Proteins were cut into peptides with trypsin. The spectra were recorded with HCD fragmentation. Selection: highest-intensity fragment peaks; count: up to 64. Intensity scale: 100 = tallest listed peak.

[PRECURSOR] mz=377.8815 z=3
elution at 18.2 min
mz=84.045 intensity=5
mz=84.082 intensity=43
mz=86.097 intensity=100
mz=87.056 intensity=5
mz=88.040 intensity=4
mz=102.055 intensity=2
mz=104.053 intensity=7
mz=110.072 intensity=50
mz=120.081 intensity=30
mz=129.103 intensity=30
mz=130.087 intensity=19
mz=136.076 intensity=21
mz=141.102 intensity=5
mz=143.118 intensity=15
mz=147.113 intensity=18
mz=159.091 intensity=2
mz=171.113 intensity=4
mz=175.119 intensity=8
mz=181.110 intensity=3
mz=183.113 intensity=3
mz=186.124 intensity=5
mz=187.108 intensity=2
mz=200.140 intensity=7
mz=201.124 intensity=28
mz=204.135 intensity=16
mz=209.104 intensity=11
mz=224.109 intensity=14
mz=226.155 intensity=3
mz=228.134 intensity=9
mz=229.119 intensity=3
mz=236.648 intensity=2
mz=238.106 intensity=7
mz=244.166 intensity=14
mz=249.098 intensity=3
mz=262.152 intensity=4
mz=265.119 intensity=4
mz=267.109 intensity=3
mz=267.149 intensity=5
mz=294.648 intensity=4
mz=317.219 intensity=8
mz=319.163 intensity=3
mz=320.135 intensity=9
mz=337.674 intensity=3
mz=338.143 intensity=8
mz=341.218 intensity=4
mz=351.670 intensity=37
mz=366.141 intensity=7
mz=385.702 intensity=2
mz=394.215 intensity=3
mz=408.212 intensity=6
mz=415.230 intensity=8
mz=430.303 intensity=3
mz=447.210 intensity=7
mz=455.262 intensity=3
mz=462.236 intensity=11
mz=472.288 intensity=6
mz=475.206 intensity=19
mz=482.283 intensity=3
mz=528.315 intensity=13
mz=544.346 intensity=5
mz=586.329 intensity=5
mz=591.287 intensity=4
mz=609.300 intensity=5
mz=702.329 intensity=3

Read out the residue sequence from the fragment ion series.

A precursor at m/z 377.8815 with charge 3+ means a neutral mass of 1130.623 Da.

In the y series, reading runs from the C-terminus and begins at water plus a proton (19.018):
y1 147.113: +128.095 = K
y2 204.135: +57.022 = G
y3 317.219: +113.084 = L/I
y4 430.303: +113.084 = L/I
y5 544.346: +114.043 = N
Last y ion to whole peptide (MH+): 587.28 = a gap of unknown composition

b ladder, read from the N-terminal end, beginning with a proton (1.007):
b2 209.104: +208.097 = possibly A + H (order not shown)
b3 338.143: +129.039 = E
b4 475.206: +137.063 = H
b6 702.329: +227.123 = possibly A + R, or L/I + N, or Q + V (order not shown)

Across the two ladders, b 475.206 to the complement of y 544.346: 113.09 = L/I

From these steps alone: {208.097}EHLNLLGK. Read L as L or I.

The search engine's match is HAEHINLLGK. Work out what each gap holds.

HA weighs 208.096, for the gap of 208.097.
Whole peptide: calculated 1130.620 Da, measured 1130.623.

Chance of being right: 99%
Ion assignments: imm E-18 at 84.05 | imm K-17 at 84.08 | imm L/I at 86.10 | imm N at 87.06 | imm E at 102.06 | imm H at 110.07 | y1-18 at 129.10 | y1-17 at 130.09 | internal LG-28 at 143.12 | y1 at 147.11 | internal LG at 171.11 | a2 at 181.11 | y2-18 at 186.12 | y2-17 at 187.11 | internal IN-28 at 200.14 | y2 at 204.14 | b2 at 209.10 | internal IN at 228.13 | b4^2+ at 238.11 | internal EH-18 at 249.10 | internal EH at 267.11 | b5^2+ at 294.65 | y3 at 317.22 | b3-18 at 320.14 | b3 at 338.14 | internal INL at 341.22 | b6^2+ at 351.67 | b7^2+ at 408.21 | y4 at 430.30 | a4 at 447.21 | b4 at 475.21 | y5 at 544.35 | b6 at 702.33